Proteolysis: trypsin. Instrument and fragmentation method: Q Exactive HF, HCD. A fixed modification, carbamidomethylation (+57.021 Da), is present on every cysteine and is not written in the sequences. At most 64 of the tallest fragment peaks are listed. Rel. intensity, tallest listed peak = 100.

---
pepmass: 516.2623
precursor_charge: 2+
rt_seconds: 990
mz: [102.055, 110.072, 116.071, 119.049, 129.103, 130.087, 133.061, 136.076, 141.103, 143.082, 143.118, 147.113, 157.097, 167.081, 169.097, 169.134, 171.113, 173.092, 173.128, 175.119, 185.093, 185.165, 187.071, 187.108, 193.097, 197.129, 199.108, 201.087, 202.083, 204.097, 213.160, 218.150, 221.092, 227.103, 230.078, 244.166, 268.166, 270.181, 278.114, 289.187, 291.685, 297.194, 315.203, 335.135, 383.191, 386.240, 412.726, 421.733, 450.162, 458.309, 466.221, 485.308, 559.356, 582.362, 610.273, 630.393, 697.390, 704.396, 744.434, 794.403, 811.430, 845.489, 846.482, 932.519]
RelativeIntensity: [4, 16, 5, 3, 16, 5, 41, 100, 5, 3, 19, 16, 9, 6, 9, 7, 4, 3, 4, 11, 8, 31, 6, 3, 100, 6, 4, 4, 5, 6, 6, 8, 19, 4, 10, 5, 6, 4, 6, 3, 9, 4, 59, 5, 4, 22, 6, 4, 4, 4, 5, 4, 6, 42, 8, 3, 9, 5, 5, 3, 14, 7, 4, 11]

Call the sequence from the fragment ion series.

Since the precursor at m/z 516.2623 has charge 2+, its neutral mass is 1030.510 Da.

We read the y series from the C-terminus, starting from water plus a proton (19.018):
y1 147.113: +128.095 = K
y2 218.150: +71.037 = A
y3 315.203: +97.053 = P
y4 386.240: +71.037 = A
y5 485.308: +99.068 = V
y6 582.362: +97.054 = P
y7 697.390: +115.028 = D
y8 811.430: +114.040 = N
Remaining mass between the last y ion and MH+: 220.09 = maybe G + Y; order not shown

b series from the N-terminal end, starting value H+ (1.007):
b2 221.092: +220.085 = maybe G + Y; order not shown
b3 335.135: +114.043 = N
b4 450.162: +115.027 = D

Partial sequence: [220.085]NDPVAPAK.

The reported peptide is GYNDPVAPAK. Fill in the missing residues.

220.085 = GY (calculated 220.085)
Its calculated mass is 1030.508 Da, and the precursor gives 1030.510.

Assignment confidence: 99%
Identified fragments: y1-H2O = 129.103, y1-NH3 = 130.087, immonium Y = 136.076, internal AP-CO = 141.103, internal VA-CO = 143.118, y1 = 147.113, internal AP = 169.097, internal PV-CO = 169.134, internal VA = 171.113, a2 = 193.097, internal PV = 197.129, internal ND-CO = 202.083, y2 = 218.150, b2 = 221.092, internal ND = 230.078, internal PVA = 268.166, internal YN = 278.114, y6 2+ = 291.685, y3-H2O = 297.194, y3 = 315.203, b3 = 335.135, internal DPVA = 383.191, y4 = 386.240, b4 = 450.162, y5 = 485.308, y6 = 582.362, y7 = 697.390, y8-NH3 = 794.403, y8 = 811.430